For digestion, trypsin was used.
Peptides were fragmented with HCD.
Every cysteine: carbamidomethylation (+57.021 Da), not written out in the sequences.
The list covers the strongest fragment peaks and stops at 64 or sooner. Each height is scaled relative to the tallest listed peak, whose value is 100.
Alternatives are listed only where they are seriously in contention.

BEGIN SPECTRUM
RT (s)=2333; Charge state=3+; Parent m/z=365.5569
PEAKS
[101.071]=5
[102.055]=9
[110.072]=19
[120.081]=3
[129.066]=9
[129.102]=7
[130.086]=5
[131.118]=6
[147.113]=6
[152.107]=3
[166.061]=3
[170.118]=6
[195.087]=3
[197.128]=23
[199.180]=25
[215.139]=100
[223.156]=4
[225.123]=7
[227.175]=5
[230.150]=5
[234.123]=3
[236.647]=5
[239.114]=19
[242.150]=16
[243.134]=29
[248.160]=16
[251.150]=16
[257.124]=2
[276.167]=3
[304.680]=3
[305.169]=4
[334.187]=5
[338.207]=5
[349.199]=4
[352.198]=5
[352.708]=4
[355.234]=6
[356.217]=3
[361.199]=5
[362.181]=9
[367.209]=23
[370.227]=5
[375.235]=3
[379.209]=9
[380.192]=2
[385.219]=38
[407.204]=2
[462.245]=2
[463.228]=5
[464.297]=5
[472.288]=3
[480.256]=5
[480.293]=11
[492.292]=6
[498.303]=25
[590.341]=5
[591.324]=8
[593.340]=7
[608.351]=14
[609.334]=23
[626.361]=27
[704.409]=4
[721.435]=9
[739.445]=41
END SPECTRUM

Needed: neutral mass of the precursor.
1093.649 Da, obtained as 3 × (m/z − 1.00728).

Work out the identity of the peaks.
147.11,y(1)
248.16,y(2)
385.22,y(3)
498.30,y(4)
626.36,y(5)
739.45,y(6)
370.23,y(6)(2+)
243.13,b(2)
356.22,b(3)
129.10,y(1)-18
130.09,y(1)-17
230.15,y(2)-18
367.21,y(3)-18
480.29,y(4)-18
608.35,y(5)-18
609.33,y(5)-17
304.68,y(5)-18(2+)
305.17,y(5)-17(2+)
721.44,y(6)-18
225.12,b(2)-18
338.21,b(3)-18
215.14,a(2)
199.18,int IL-28
223.16,int IH-28
227.18,int IL
239.11,int HT
242.15,int LQ
251.15,int IH
334.19,int IHT-18
352.20,int IHT
355.23,int ILQ
379.21,int QIH
480.26,int QIHT
492.29,int LQIH
101.07,immonium Q
102.06,immonium E
110.07,immonium H

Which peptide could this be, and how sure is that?
* LEILQIHTK (0.99)

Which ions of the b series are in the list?
b2 and b3.

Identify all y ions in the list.
y1, y2, y3, y4, y5 and y6.